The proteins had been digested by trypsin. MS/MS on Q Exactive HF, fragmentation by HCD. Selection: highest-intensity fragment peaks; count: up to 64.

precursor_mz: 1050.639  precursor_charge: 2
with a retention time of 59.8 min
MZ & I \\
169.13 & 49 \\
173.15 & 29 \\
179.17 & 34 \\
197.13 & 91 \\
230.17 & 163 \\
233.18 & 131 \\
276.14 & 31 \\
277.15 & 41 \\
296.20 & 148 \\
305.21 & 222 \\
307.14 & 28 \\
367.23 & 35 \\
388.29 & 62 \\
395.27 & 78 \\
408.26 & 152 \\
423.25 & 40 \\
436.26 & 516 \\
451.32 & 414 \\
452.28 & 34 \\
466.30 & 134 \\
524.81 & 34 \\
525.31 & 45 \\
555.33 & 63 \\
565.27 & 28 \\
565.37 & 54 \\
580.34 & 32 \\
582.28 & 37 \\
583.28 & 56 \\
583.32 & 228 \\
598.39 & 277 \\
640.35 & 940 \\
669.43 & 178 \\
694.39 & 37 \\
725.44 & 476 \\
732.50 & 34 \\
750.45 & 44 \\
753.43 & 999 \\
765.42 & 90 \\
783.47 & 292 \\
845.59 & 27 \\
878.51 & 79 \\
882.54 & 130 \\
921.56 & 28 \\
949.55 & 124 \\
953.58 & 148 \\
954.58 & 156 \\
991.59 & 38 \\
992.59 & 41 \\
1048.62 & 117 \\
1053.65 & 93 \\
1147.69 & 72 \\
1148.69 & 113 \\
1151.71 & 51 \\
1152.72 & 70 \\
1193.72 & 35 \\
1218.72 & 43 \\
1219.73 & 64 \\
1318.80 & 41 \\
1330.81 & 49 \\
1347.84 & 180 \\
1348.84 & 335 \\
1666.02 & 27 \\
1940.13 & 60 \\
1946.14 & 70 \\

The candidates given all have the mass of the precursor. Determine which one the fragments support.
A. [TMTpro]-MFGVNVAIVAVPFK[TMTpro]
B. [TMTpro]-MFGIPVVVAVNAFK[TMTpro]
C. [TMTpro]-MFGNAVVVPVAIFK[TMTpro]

Option B: [TMTpro]-MFGIPVVVAVNAFK[TMTpro]. The b and y ions that match come to 5 for A, 16 for B and 5 for C.

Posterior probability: 90%
Fragment matches: 451.32 = y1 +K[TMTpro]; 598.39 = y2 +F; 669.43 = y3 +A; 783.47 = y4 +N; 882.54 = y5 +V; 953.58 = y6 +A; 1151.71 = y8 +VV; 1347.84 = y10 +PV; 436.26 = b1 +[TMTpro]-M; 583.32 = b2 +F; 640.35 = b3 +G; 753.43 = b4 +I; 949.55 = b6 +PV; 1048.62 = b7 +V; 1147.69 = b8 +V; 1218.72 = b9 +A; 1330.81 = y10-NH3; 408.26 = a1; 555.33 = a2; 725.44 = a4; 921.56 = a6; 169.13 = internal PV-CO; 197.13 = internal PV; 296.20 = internal PVV; 367.23 = internal GIPV; 395.27 = internal PVVV; 466.30 = internal PVVVA; 565.37 = internal PVVVAV; 305.21 = tag ion; 954.58 = y6 isotope; 1152.72 = y8 isotope; 1219.73 = b9 isotope